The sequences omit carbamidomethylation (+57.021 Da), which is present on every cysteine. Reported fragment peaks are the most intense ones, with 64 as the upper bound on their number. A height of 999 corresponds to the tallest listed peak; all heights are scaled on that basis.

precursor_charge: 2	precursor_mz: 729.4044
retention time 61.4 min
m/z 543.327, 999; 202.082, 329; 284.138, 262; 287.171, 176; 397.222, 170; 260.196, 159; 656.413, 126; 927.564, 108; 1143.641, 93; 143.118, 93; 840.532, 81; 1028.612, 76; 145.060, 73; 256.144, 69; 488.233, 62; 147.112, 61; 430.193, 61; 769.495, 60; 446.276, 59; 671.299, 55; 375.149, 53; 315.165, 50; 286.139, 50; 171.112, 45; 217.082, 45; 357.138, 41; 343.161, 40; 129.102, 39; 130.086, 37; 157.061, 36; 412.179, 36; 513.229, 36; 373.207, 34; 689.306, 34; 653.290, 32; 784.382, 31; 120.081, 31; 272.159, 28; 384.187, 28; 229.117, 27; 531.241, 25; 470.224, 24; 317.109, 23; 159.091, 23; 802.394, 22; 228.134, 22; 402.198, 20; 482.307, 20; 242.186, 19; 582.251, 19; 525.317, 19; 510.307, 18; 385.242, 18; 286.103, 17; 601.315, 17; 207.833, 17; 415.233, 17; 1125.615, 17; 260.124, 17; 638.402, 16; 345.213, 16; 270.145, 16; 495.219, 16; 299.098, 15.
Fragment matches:
129.102: y1-H2O
130.086: y1-NH3
143.118: int(GL-CO)
145.060: b2
147.112: y1
159.091: W immonium
171.112: int(GL)
202.082: b3
217.082: int(DT)
228.134: int(GGL)
229.117: int(LD)
242.186: y2-H2O
256.144: int(PW-CO)
260.124: int(TSA)
260.196: y2
272.159: int(SAI)
284.138: int(PW)
286.139: int(GLD)
287.171: a4
315.165: b4
343.161: int(GGLD)
373.207: int(TSAI)
375.149: int(DTSA)
385.242: int(SAII)
397.222: int(IPW)
402.198: a5
412.179: b5-H2O
430.193: b5
446.276: y3
510.307: int(IIPW)
513.229: b6-H2O
525.317: y4-H2O
531.241: b6
543.327: y4
656.413: y5
671.299: b8-H2O
689.306: b8
769.495: y6
784.382: b9-H2O
802.394: b9
840.532: y7
927.564: y8
1028.612: y9
1143.641: y10
Suggested sequence: SGGLDTSAIIPWLK - 99%
Molecular formula: C67H108N16O20
Precursor error: +1.1 ppm
Share of listed intensity explained: 89%
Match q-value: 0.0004
Specificity: one end was not made by the enzyme

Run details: Protease for the digest: trypsin. Setup: Q Exactive, HCD.